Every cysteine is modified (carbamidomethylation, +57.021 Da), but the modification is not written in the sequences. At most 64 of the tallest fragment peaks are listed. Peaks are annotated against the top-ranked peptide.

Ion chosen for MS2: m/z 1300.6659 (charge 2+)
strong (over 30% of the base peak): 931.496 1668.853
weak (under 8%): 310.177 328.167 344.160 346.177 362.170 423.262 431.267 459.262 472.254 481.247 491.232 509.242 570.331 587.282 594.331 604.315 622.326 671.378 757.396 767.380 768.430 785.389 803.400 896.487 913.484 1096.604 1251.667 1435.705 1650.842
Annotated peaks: {"y4": 472.25, "y5 +D": 587.28, "y8 +PLV": 896.49, "y10 +SL": 1096.60, "y15": 1668.85, "y15-H2O": 1650.84}
Peptide: NFSSLNLRETNLDSLPLVDTHSK
Chance of being right: 60%
Precursor neutral mass: 2599.317 Da

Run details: The sample material stems from Homo sapiens. Fragmentation method: HCD.